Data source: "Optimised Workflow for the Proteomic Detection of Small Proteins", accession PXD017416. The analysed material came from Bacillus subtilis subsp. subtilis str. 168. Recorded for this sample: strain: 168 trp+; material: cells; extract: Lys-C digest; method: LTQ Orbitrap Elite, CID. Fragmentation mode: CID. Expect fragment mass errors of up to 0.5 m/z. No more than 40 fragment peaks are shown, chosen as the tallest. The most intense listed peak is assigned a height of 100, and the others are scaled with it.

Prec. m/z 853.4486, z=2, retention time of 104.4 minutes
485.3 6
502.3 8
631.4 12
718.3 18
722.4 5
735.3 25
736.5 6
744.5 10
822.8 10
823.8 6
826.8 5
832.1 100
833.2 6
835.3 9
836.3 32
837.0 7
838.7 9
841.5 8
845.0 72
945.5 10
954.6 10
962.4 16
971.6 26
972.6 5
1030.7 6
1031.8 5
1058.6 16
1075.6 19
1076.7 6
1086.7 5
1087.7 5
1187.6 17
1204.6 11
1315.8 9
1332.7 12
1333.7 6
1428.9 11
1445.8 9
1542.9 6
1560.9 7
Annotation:
  502.3 y4+
  631.4 y5+
  744.5 y6+
  971.6 y8+
  1086.7 y9+
  735.3 b6+
  962.4 b8+
  1075.6 b9+
  1204.6 b10+
  1332.7 b11+
  1445.8 b12+
  485.3 y4-NH3+
  954.6 y8-NH3+
  718.3 b6-NH3+
  945.5 b8-NH3+
  1058.6 b9-NH3+
  1187.6 b10-NH3+
  1542.9 b13-NH3+
  736.5 b6+ iso1
  972.6 y8+ iso1
  1076.7 b9+ iso1
  1333.7 b11+ iso1
First choice: (carb)-RSGLYDQVIEQLNK, leaning, 75% or anything else, doubtful, 25%
Observed mass: 1704.883 Da